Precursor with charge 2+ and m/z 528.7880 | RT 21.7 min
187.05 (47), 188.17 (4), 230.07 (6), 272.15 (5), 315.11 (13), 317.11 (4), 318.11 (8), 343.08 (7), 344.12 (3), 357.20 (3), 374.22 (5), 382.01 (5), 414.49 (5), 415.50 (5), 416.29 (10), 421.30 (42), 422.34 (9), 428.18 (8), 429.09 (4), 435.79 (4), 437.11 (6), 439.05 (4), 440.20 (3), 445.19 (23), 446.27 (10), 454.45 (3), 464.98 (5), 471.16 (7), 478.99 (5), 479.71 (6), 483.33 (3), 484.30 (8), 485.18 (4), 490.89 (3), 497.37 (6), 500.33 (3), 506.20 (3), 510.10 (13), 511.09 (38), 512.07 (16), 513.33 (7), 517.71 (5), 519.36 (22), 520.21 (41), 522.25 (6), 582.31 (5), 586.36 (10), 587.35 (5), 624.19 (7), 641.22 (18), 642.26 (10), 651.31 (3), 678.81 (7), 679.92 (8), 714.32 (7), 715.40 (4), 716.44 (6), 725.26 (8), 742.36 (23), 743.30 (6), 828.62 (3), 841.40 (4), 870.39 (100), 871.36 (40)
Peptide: EGQTPKAGLR (65%)
Measured neutral mass: 1055.561 Da
Interpreted peaks:
416.29 y4
742.36 y7 +TPK
870.39 y8 +Q
187.05 b2 +EG
315.11 b3 +Q
513.33 b5 +TP
725.26 y7-NH3
641.22 b6 or y6
520.21 parent-H2O++
743.30 y7 isotope
871.36 y8 isotope

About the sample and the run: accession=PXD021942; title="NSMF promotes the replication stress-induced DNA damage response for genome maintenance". Sample origin: Homo sapiens. Sample details: strain: HEK293T; material: cell lysate; extract: FLAG-M2 immunoprecipitation, in-gel digest. Enzymatic digestion was performed using trypsin. Peptides were fragmented with CID and the spectra were recorded on Orbitrap Fusion Lumos. Fragment tolerance: 0.5 m/z.